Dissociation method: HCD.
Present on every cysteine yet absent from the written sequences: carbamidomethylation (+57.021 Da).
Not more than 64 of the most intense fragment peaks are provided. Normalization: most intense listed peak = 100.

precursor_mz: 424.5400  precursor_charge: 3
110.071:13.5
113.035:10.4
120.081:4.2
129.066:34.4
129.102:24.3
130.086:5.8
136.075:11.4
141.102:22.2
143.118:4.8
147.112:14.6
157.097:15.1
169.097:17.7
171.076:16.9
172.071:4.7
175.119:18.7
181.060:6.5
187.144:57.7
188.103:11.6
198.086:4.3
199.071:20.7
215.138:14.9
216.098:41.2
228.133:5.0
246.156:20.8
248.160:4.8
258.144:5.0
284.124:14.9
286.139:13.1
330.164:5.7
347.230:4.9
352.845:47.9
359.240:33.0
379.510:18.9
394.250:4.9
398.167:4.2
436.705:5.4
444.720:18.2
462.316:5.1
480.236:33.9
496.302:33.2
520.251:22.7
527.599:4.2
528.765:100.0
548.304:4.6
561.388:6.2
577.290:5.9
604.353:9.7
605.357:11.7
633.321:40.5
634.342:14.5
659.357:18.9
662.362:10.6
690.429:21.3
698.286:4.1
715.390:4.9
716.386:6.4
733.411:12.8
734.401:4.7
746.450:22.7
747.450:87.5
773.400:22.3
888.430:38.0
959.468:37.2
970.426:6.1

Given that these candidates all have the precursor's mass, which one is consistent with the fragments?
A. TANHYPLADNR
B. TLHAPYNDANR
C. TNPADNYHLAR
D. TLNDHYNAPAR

Option C: TNPADNYHLAR.

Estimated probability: 0.90
Ions assigned:
mz,ion
110.071,H immonium
136.075,Y immonium
141.102,int PA-CO
169.097,int PA
175.119,y1
188.103,a2
198.086,b2-H2O
199.071,b2-NH3
216.098,b2
246.156,y2
284.124,int PAD
352.845,y9+++
359.240,y3
398.167,int NPAD
444.720,y7++
480.236,y8++
496.302,y4
520.251,y9-NH3++
528.765,y9++
659.357,y5
698.286,int PADNYH
773.400,y6
888.430,y7
959.468,y8